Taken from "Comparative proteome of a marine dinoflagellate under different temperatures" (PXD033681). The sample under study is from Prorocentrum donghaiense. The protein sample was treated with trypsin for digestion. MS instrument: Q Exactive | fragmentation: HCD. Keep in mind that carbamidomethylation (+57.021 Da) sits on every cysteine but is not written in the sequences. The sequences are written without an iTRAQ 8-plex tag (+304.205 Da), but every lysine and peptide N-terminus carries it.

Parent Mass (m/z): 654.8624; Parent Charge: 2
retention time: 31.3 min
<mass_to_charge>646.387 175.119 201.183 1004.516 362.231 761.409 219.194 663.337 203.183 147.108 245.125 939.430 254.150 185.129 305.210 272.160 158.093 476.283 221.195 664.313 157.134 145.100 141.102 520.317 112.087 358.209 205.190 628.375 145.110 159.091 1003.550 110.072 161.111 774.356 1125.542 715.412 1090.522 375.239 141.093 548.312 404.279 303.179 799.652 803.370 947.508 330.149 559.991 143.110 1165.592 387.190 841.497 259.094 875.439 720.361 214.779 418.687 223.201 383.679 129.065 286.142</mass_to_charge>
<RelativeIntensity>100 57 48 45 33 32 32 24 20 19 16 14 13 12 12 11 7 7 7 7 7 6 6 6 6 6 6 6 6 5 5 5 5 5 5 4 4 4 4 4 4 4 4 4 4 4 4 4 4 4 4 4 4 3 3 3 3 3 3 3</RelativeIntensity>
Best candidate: GWN(+0.98)GITISR (0.99)
Molecular formula: C51[13C]7H93N16[15N]O17; Mass error: -2.9 ppm; Matched intensity: 52%; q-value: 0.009
Annotated peaks: 646.387 y(6) | 175.119 y(1) | 362.231 b(1) | 761.409 y(7) | 663.337 b(3) | 245.125 y(2)-NH3 | 254.150 GIT-H2O internal | 305.210 cleaved tag | 272.160 GIT internal | 158.093 y(1)-NH3 | 476.283 y(4) | 520.317 a(2) | 112.087 immonium R-NH3 | 358.209 y(3)-NH3 | 628.375 y(6)-H2O | 159.091 immonium W | 375.239 y(3) | 548.312 b(2) | 947.508 y(8) | 387.190 N(+0.98)GIT internal | 720.361 b(4)